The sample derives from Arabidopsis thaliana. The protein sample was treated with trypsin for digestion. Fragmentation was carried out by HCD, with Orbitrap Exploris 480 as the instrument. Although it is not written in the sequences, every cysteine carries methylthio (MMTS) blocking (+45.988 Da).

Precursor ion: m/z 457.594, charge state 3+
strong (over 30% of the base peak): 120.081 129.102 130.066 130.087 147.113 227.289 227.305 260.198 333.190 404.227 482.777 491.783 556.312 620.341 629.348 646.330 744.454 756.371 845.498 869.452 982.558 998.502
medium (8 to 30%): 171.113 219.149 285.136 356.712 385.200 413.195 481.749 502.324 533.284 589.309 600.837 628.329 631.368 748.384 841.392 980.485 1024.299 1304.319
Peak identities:
| m/z | ion |
|---|---|
| 120.08 | imm(F) |
| 129.10 | y1-H2O |
| 130.09 | y1-NH3 |
| 147.11 | y1 |
| 171.11 | b2 |
| 260.20 | y2 |
| 285.14 | internal-FH |
| 413.20 | internal-GAFH |
| 482.78 | y8-H2O^2 |
| 491.78 | y8^2 |
| 502.32 | y4 |
| 556.31 | y9-H2O^2 |
| 600.84 | y10^2 |
| 620.34 | y11-H2O^2 |
| 629.35 | y11^2 |
| 631.37 | y5 |
| 744.45 | y6 |
| 845.50 | y7 |
| 869.45 | b8 |
| 982.56 | y8 |
Best hit: IGAFHTLELELK, 0.50; or IGAFHTLEIELK, 0.50
Mass alone cannot separate the I and L versions.
Observed mass: 1369.760 Da